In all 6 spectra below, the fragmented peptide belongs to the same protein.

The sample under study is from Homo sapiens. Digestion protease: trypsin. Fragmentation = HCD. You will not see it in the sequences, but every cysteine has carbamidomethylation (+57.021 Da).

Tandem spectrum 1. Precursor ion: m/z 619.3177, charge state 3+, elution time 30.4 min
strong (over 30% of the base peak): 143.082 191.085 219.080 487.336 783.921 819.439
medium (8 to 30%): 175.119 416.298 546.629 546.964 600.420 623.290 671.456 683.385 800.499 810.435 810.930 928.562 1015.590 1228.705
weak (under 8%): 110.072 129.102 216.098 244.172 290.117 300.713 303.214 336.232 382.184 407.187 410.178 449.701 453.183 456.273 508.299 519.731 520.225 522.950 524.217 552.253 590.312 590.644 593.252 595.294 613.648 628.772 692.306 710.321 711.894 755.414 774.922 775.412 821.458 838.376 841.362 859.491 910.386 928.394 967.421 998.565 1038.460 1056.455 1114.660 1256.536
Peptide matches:
- SMAGSGHNVSQEALAIKR - very strong, 99%
Fragment ions: 110.07 (immonium H), 175.12 (y1), 191.09 (a2), 216.10 (internal SQ), 219.08 (b2), 244.17 (y4 2+), 290.12 (b3), 300.71 (y5 2+), 303.21 (y2), 336.23 (y6 2+), 416.30 (y3), 456.27 (y8-NH3 2+), 487.34 (y4), 508.30 (y9 2+), 522.95 (y15 3+), 546.63 (y16 3+), 546.96 (y16 3+ iso1), 590.31 (y17 3+), 590.64 (y17 3+ iso1), 593.25 (b12 2+), 600.42 (y5), 613.65 (precursor-NH3 3+), 628.77 (b13 2+), 671.46 (y6), 683.39 (y12 2+), 711.89 (y13 2+), 755.41 (y14 2+), 774.92 (y15-H2O 2+), 775.41 (y15-NH3 2+), 783.92 (y15 2+), 800.50 (y7), 810.44 (y16-H2O 2+), 810.93 (y16-NH3 2+), 819.44 (y16 2+), 841.36 (b9), 910.39 (b10-H2O), 928.39 (b10), 928.56 (y8), 998.57 (y9-NH3), 1015.59 (y9), 1056.46 (b11), 1114.66 (y10), 1228.71 (y11), 1256.54 (b13)

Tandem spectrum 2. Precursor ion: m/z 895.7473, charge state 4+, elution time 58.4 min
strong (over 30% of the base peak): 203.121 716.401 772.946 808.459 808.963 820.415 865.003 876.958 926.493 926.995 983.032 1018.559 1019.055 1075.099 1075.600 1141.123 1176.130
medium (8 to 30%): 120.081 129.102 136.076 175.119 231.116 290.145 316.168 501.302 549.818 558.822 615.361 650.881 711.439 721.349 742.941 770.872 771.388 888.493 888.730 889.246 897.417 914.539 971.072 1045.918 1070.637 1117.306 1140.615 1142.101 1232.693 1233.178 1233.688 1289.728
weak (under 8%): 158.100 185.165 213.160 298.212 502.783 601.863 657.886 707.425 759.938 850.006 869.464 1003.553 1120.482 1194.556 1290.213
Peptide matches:
- MVSKSRWKLLAMLALVLVVMVWYSISREDR - very strong, 99%
Fragment ions: 136.08 (immonium Y), 175.12 (y1), 185.17 (internal LV-CO), 203.12 (a2), 213.16 (internal LV), 231.12 (b2), 290.15 (y2), 298.21 (internal LLA), 316.17 (internal LAM), 549.82 (b9-H2O 2+), 558.82 (b9 2+), 615.36 (b10 2+), 650.88 (b11 2+), 716.40 (b12 2+), 721.35 (y11 2+), 770.87 (y12 2+), 772.95 (b13 2+), 808.46 (b14 2+), 808.96 (b14 2+ iso1), 820.42 (y13 2+), 865.00 (b15 2+), 876.96 (y14 2+), 914.54 (b16 2+), 926.49 (y15 2+), 927.00 (y15 2+ iso1), 971.07 (b17 2+), 983.03 (y16 2+), 1003.55 (b8), 1018.56 (y17 2+), 1019.06 (y17 2+ iso1), 1075.10 (y18 2+), 1075.60 (y18 2+ iso1), 1117.31 (y28 3+), 1140.62 (y19 2+), 1141.12 (y19 2+ iso1), 1176.13 (y20 2+), 1194.56 (y9-NH3), 1232.69 (y21 2+)

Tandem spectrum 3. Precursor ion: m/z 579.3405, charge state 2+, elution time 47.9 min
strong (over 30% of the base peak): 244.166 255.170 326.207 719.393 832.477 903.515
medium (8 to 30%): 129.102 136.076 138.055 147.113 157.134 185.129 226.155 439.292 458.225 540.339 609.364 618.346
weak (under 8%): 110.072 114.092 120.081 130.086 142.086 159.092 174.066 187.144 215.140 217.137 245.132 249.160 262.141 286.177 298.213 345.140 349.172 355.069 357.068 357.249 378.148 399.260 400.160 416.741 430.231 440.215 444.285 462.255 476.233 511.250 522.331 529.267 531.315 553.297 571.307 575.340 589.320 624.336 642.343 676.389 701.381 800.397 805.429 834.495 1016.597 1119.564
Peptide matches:
- [Acetyl]-VLAITSSSIPK - very strong, 99%
Fragment ions: 114.09 (a1), 129.10 (y1-H2O), 130.09 (y1-NH3), 142.09 (b1), 147.11 (y1), 157.13 (internal LA-CO), 185.13 (internal LA), 187.14 (internal IT-CO), 215.14 (internal IT), 226.16 (y2-H2O), 244.17 (y2), 255.17 (b2), 286.18 (internal AIT), 298.21 (a3), 326.21 (b3), 357.25 (y3), 399.26 (internal LAIT), 416.74 (y8 2+), 439.29 (b4), 444.29 (y4), 522.33 (b5-H2O), 531.32 (y5), 540.34 (b5), 609.36 (b6-H2O), 618.35 (y6), 701.38 (y7-H2O), 719.39 (y7), 832.48 (y8), 903.52 (y9), 1016.60 (y10)

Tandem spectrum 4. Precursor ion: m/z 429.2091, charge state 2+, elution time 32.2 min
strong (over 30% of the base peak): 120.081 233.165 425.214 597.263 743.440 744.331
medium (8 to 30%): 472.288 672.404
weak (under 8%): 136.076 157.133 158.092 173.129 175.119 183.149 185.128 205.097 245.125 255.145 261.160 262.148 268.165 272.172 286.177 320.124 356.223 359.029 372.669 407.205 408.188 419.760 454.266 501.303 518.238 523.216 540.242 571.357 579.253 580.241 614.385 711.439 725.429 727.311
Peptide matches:
- LFGN[Deamidated]YSR - very strong, 99%
Fragment ions: 120.08 (immonium F), 136.08 (immonium Y), 158.09 (y1-NH3), 175.12 (y1), 205.10 (internal FG), 233.17 (a2), 245.13 (y2-NH3), 261.16 (b2), 262.15 (y2), 320.12 (internal FGN[Deamidated]), 372.67 (y6 2+), 407.21 (y3-H2O), 408.19 (y3-NH3), 425.21 (y3), 523.22 (y4-NH3), 540.24 (y4), 580.24 (y5-NH3), 597.26 (y5), 727.31 (y6-NH3), 744.33 (y6)

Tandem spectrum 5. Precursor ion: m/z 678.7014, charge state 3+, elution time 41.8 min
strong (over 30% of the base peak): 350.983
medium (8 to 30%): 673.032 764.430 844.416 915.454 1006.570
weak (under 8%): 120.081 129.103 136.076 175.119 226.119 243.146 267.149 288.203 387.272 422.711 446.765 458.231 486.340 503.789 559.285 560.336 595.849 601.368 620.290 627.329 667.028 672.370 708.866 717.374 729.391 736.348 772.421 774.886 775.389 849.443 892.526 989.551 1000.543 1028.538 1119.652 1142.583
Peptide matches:
- LRN[Deamidated]SSLGDAINKYDVVIR - very strong, 99%
Fragment ions: 136.08 (immonium Y), 175.12 (y1), 243.15 (internal NK), 288.20 (y2), 387.27 (y3), 422.71 (b8 2+), 446.77 (y7 2+), 458.23 (b9 2+), 486.34 (y4), 503.79 (y8 2+), 559.29 (b5), 560.34 (y9 2+), 595.85 (y10 2+), 601.37 (y5), 627.33 (b12-NH3 2+), 672.37 (b6), 673.03 (precursor-NH3 3+), 708.87 (b13-NH3 2+), 717.37 (b13 2+), 729.39 (b7), 764.43 (y6), 774.89 (b14 2+), 775.39 (b14 2+ iso1), 844.42 (b8), 892.53 (y7), 915.45 (b9), 989.55 (y8-NH3), 1000.54 (a10), 1006.57 (y8), 1028.54 (b10), 1119.65 (y9), 1142.58 (b11)

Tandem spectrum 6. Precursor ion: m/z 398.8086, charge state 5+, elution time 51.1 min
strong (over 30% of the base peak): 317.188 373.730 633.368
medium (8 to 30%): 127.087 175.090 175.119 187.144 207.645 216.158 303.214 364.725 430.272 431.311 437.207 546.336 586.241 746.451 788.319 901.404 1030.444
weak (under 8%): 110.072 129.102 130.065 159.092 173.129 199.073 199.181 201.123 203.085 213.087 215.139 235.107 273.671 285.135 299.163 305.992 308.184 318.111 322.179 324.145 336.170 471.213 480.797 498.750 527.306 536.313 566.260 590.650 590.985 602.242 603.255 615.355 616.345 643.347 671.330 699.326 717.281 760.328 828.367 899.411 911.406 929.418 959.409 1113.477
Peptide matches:
- AMDFHWIETILSDKKR - very strong, 99%
Fragment ions: 110.07 (immonium H), 159.09 (immonium W), 173.13 (internal LS-CO), 175.09 (a2), 175.12 (y1), 187.14 (internal TI-CO), 201.12 (internal LS), 203.09 (b2), 207.65 (y3-NH3 2+), 215.14 (internal TI), 216.16 (y3 2+), 273.67 (y4 2+), 285.14 (internal FH), 303.21 (y2), 308.18 (y5-H2O 2+), 317.19 (y5 2+), 318.11 (b3), 324.15 (internal HW), 364.73 (y6-H2O 2+), 373.73 (y6 2+), 430.27 (y7 2+), 431.31 (y3), 471.21 (internal FHW), 480.80 (y8 2+), 536.31 (y9-H2O 2+), 546.34 (y4), 586.24 (internal DFHW), 602.24 (b5), 615.36 (y5-H2O), 616.35 (y5-NH3), 633.37 (y5), 746.45 (y6), 760.33 (a6), 788.32 (b6), 901.40 (b7), 1030.44 (b8), 1113.48 (b9-H2O)

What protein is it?
CMP-N-acetylneuraminate-beta-galactosamide-alpha-2,3-sialyltransferase 4 (ST3GAL4, Q11206).

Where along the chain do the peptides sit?
MVSKSRWKLLAMLALVLVVMVWYSISREDR (1-30), LFGNYSR (58-64), VLAITSSSIPK (100-110), LRNSSLGDAINKYDVVIR (129-146), AMDFHWIETILSDKKR (194-209), SMAGSGHNVSQEALAIKR (303-320).

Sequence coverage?
Of the 333 residues in the protein, the peptides cover 100, or 30%.